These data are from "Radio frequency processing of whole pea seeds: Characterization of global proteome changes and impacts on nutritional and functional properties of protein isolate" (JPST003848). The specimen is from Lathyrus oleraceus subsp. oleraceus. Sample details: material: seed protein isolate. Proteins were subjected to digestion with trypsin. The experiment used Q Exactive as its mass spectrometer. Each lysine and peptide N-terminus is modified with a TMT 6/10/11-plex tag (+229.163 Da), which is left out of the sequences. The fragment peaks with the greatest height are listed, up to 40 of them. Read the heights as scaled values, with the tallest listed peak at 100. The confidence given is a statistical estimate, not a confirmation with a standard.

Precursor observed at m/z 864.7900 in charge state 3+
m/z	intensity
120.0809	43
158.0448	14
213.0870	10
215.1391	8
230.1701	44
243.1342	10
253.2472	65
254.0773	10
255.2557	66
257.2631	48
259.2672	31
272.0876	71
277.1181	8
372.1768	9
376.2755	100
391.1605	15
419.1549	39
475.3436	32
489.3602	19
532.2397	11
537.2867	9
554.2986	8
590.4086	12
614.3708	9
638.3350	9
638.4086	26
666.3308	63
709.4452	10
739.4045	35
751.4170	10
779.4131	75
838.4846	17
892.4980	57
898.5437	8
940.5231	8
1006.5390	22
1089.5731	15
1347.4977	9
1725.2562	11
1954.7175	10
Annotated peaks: y1+ +K (376.2755), y2+ +V (475.3436), y3+ +Y (638.4086), y4+ +A (709.4452), y5+ +E (838.4846), b3+ +SYG (537.2867), b4+ +E (666.3308), b5+ +I (779.4131), b6+ +I (892.4980), b7+ +N (1006.5390), b8-H2O+ (1089.5731), a4+ (638.3350), a5+ (751.4170), internal EI-CO (215.1391), internal EI (243.1342), internal FE (277.1181), internal EEL (372.1768), immonium F (120.0809), intact tag (230.1701)
Proposed peptides:
1. SYGEIINTFEELEEAYVK - secure, 99%
Formula: C113[13C]8H184N22[15N]2O38
Monoisotopic mass: 2591.3412 Da
Precursor error: +2.7 ppm
Share of listed intensity explained: 53%
Bond coverage: 10 of 17
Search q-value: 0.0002
Species: Pisum sativum